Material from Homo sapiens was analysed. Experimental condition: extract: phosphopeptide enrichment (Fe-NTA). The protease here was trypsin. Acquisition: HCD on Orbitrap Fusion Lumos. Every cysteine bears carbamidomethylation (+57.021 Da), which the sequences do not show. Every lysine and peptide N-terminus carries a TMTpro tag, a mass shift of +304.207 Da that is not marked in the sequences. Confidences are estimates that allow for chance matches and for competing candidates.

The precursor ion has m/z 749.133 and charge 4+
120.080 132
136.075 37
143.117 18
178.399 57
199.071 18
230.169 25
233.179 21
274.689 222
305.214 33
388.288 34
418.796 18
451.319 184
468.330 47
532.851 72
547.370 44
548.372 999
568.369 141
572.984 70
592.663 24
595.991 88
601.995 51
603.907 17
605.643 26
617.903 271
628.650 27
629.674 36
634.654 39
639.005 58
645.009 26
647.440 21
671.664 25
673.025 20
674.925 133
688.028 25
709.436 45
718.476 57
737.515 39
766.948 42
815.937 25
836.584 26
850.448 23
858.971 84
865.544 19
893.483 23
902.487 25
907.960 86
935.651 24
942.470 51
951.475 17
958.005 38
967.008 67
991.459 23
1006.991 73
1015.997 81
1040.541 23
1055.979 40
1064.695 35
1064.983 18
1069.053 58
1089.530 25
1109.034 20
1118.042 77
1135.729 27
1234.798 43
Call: KVVEAVNS[Phospho]DS[Phospho]DSEFGIPK
Confidence in the match: 95%
Modifications: phosphorylation on S8 and phosphorylation on S10
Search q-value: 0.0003
Taxon: Homo sapiens
Annotated peaks: {"548.372": "y2", "617.903": "b6^2", "274.689": "y2^2", "451.319": "y1", "568.369": "b5^2", "674.925": "b7^2", "120.080": "imm(F)", "907.960": "b11-H3PO4^2", "1015.997": "b13-H3PO4^2", "1118.042": "b15-H3PO4^2", "532.851": "b4^2", "718.476": "y4", "468.330": "b3^2", "709.436": "b8-H3PO4^2", "1234.798": "b6", "766.948": "b9-H3PO4^2", "1055.979": "b13-H2O^2", "737.515": "b1", "1064.695": "b4", "305.214": "intact tag", "1135.729": "b5", "836.584": "b2", "815.937": "b9^2", "1089.530": "b14-H3PO4^2", "935.651": "b3", "850.448": "b10-H3PO4^2", "991.459": "b12-H2O^2", "865.544": "y5", "1064.983": "b13^2", "418.796": "b2^2", "951.475": "b12-H3PO4^2"}